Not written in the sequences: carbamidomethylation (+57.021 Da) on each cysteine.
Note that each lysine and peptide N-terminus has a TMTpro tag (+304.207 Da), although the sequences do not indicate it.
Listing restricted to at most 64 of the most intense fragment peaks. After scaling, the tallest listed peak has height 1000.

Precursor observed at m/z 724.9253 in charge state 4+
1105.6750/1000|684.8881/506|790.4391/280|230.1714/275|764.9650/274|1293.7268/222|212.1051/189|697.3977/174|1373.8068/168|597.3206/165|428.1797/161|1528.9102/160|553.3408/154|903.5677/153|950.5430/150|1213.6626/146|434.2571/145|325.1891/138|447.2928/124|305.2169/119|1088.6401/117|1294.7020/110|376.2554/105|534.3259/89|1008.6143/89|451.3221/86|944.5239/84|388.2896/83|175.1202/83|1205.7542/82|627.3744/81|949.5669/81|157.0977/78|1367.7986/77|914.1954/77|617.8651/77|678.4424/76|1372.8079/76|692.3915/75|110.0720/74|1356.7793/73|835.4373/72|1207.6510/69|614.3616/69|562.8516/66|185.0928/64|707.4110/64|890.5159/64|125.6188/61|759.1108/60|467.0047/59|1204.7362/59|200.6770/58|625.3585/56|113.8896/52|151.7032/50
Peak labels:
ion	m/z
int PS-CO	157.0977
y1	175.1202
int PS	185.0928
int PN	212.1051
intact tag	305.2169
int PNL	325.1891
b1	376.2554
b2	447.2928
b3	534.3259
y7++	553.3408
b6++	562.8516
b7++	627.3744
b8++	684.8881
b5	692.3915
y11++	764.9650
b10++	790.4391
y5-H2O	903.5677
y6	1008.6143
y7-NH3	1088.6401
y7	1105.6750
y8	1204.7362
y11	1528.9102
Matches:
  AASGTKEDPNLVPSISNKR	0.99
Mods: only the fixed ones
Elemental formula: C107[13C]21H217N29[15N]6O39
Precursor mass error: +4.2 ppm
Share of listed intensity explained: 54%
Backbone bonds with an ion: 12 of 18
Neutral mass: 2895.672 Da
Residues whose order the peaks leave open: G4-T5, P9-N10, S14-K18

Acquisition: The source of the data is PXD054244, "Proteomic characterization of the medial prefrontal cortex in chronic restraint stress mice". The biological material was derived from Mus musculus. Recorded for this sample: material: medial prefrontal cortex. The proteins had been digested by trypsin. The measurements were made on Orbitrap Fusion Lumos.